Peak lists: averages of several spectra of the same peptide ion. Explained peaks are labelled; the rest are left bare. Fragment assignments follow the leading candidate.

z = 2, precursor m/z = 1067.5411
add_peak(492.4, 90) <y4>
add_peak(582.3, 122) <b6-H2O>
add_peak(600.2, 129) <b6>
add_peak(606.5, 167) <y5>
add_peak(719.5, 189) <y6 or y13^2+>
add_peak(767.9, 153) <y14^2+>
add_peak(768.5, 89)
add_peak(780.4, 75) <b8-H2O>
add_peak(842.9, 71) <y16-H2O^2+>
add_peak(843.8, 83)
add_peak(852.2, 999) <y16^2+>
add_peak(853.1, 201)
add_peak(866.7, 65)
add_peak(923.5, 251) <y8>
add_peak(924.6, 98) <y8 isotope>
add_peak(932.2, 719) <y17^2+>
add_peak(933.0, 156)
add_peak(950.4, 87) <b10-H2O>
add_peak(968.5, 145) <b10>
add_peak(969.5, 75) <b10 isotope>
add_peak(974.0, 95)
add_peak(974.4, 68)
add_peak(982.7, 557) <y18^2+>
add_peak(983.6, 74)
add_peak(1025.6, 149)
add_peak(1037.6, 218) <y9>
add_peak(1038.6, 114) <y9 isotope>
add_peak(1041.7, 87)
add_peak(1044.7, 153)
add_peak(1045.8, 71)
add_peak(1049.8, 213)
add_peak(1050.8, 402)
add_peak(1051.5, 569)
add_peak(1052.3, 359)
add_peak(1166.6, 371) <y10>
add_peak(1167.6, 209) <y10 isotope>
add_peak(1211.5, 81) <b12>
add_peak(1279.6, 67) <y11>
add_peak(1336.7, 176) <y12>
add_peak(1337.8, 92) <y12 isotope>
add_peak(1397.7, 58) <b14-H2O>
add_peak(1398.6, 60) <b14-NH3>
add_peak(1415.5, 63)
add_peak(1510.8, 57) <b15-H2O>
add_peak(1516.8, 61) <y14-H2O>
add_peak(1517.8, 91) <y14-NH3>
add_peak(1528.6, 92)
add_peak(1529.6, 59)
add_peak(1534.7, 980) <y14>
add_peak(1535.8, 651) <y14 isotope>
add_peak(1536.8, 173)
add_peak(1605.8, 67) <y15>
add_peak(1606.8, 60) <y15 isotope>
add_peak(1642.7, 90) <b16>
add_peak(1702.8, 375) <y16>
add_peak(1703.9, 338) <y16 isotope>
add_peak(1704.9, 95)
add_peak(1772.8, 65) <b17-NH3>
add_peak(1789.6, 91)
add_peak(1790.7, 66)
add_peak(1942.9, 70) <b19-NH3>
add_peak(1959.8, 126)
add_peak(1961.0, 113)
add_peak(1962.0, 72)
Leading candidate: AVTC[Carbamidomethyl]PAPTGIENGFLNFAVR (0.99)
Mods: carbamidomethylation on C4 | Chemical formula: C95H148N26O28S | Theoretical neutral mass: 2133.0677 Da | Intensity explained: 69% | Bonds covered: 12 of 19 | Order not fixed by the main ion series: A1-V2, P7-T8, G13-L15, F17-R20

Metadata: The material is from Gallus gallus. Fragmentation mode: CID. Low-resolution MS/MS; allow 0.5 m/z on fragment masses.